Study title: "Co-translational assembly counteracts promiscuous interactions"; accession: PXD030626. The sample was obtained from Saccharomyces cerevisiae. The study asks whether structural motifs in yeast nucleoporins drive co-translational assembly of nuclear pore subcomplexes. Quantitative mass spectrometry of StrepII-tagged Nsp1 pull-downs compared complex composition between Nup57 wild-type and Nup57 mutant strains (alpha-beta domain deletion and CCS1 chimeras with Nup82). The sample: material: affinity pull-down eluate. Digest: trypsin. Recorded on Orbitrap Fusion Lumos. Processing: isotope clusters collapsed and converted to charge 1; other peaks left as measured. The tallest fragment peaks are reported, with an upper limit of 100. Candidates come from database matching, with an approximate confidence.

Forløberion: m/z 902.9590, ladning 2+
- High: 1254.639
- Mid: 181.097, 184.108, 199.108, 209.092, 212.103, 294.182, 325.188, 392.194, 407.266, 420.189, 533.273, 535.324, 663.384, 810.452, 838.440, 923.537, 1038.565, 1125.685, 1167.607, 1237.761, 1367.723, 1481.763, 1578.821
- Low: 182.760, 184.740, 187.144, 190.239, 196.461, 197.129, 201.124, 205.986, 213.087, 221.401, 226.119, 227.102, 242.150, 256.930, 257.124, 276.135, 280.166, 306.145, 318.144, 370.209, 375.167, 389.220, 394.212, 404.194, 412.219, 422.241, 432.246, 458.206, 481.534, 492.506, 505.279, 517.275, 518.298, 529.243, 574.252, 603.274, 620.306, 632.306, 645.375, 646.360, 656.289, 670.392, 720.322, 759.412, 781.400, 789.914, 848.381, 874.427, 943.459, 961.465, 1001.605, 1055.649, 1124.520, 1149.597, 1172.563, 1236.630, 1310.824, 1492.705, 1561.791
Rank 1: EPPNLSEDLFQQLFK
ID confidence: 0.99
PTMs: none
Calculated monoisotopic mass: 1803.9043 Da
Bond coverage: 13 of 14
From protein: Chromatin structure-remodeling complex subunit RSC9 (RSC9, Q03124)
Location: 374-388
Taxon: Saccharomyces cerevisiae
Measured neutral mass: 1803.903 Da
Order not shown by the fragments: F14-K15
Peak identities: y10 (1254.639), y13 (1578.821), int. PN (212.103), b5-H2O (533.273), y14²⁺ (838.440), int. PN-CO (184.108), y9 (1167.607), b4-H2O (420.189), y8 (1038.565), y11 (1367.723), a2 (199.108), b2-H2O (209.092), y6 (810.452), y7 (923.537), y2 (294.182), y5 (663.384), y4 (535.324), int. PNL (325.188), y12 (1481.763), y3 (407.266), y10-H2O (1236.630), y9-H2O (1149.597), y4-NH3 (518.298), y13²⁺ (789.914), y13-NH3²⁺ (781.400), b6-H2O (620.306), int. FQ (276.135), b2 (227.102), int. QQ (257.124), y5-NH3 (646.360), int. PNLSED (656.289), int. QQL (370.209), b3-H2O (306.145), int. FQQ (404.194), int. PPNL (422.241), b10-H2O (1124.520), int. PNLS (412.219), y13-NH3 (1561.791), int. LS (201.124), int. LFQ (389.220), int. LFQQ (517.275), int. QL (242.150)